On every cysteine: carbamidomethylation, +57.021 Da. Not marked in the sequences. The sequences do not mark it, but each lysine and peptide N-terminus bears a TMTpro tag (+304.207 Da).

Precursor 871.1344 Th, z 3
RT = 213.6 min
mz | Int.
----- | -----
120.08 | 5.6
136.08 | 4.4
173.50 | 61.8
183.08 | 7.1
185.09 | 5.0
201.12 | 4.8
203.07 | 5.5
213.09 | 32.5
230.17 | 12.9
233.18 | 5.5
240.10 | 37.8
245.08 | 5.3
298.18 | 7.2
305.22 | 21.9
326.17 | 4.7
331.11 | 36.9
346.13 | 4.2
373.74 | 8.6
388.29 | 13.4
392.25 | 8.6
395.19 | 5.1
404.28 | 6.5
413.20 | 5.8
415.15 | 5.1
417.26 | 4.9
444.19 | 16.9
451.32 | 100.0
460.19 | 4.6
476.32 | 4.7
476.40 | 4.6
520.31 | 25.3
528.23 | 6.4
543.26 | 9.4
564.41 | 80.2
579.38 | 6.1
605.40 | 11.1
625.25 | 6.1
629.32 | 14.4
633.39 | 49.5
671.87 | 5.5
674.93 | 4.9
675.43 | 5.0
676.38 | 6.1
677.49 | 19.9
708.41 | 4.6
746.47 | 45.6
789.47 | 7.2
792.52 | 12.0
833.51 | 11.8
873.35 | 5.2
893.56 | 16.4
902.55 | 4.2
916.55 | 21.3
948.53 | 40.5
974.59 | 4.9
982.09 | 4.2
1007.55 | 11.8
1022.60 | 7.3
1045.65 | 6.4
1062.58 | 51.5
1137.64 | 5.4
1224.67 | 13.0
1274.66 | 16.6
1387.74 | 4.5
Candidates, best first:
1. SQILSDNPDISDETDIIK - 0.99
Elemental formula: C100[13C]14H189N23[15N]4O41 | Precursor error: -2.7 ppm | Explained intensity: 62% | Cleavages seen: 16 of 17 | Taxon: Mus musculus
Matched peaks: 451.32: y1; 564.41: y2; 1062.58: b7; 633.39: b3; 746.47: b4; 948.53: b6; 213.09: internal PD; 520.31: b2; 305.22: intact tag; 677.49: y3; 1274.66: b9; 893.56: y5; 1224.67: y8; 792.52: y4; 833.51: b5; 605.40: a3; 392.25: b1; 1022.60: y6; 528.23: internal PDISD; 413.20: internal PDIS; 203.07: internal SD; 1137.64: y7; 245.08: internal DE; 185.09: internal PD-28; 201.12: internal LS; 326.17: internal PDI; 1387.74: b10; 346.13: internal DET

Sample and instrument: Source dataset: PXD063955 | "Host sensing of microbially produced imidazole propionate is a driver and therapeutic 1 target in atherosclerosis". The sample under study is from Mus musculus. Proteins were subjected to digestion with trypsin. The mass spectrometer used was Orbitrap Fusion, with HCD as the fragmentation method.